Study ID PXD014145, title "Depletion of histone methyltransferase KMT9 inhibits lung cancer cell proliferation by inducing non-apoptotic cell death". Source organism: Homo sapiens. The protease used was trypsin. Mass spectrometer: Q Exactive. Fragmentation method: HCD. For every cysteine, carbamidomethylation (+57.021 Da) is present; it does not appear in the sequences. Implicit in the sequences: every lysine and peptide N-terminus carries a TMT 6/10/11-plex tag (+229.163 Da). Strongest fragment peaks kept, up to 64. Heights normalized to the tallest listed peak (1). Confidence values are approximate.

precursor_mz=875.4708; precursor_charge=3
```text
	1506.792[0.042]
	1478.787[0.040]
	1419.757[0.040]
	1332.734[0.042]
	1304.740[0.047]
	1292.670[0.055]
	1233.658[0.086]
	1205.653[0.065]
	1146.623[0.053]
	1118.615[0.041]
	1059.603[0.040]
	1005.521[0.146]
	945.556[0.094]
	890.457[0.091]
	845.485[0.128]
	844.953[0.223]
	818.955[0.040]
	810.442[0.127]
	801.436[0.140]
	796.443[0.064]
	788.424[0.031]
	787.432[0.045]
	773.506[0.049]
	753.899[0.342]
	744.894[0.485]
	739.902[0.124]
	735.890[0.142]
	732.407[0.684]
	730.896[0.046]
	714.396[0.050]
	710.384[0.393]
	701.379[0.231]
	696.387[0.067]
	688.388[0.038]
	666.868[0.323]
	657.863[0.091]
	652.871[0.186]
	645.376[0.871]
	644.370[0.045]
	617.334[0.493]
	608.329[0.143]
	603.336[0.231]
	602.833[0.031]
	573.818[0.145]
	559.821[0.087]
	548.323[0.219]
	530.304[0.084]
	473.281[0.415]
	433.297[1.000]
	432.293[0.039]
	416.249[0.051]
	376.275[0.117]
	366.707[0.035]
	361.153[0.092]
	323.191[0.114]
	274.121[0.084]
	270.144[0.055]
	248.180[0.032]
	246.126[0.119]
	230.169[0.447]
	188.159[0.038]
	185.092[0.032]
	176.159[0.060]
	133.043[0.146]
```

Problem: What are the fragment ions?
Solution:
Imm-C(cam)	133.043
SP internal	185.092
cleaved tag	230.169
LC-CO internal	246.126
LC internal	274.121
y4++	323.191
SLC internal	361.153
y5++	366.707
y1+	376.275
b1+	416.249
y2+	433.297
b4++	473.281
b5++	530.304
y3+	548.323
b6++	573.818
b7-H2O++	608.329
b7++	617.334
y4+	645.376
b8-H2O++	657.863
b8++	666.868
b9-H2O++	701.379
b9++	710.384
y5-H2O+	714.396
y5+	732.407
b10-H2O++	744.894
b10++	753.899
b2+	773.506
b11-H2O++	801.436
b11++	810.442
y6+	845.485
b12++	890.457
b4+	945.556
y7+	1005.521
b5+	1059.603
y8+	1118.615
b6+	1146.623
b7+	1233.658
y10+	1292.670
a8+	1304.740
b8+	1332.734
b9+	1419.757
b10+	1506.792

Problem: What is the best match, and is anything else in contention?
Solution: WKGDNSSVSSLCISPDGK
Posterior probability: 99%

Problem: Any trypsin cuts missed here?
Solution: It contains 1, located after K2.

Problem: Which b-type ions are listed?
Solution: b1, b2, b4, b5, b6, b7, b8, b9, b10, b11 and b12.

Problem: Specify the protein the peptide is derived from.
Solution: WD repeat-containing protein 43 (WDR43, Q15061), residues 164 to 181.

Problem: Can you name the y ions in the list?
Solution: y1, y2, y3, y4, y5, y6, y7, y8 and y10.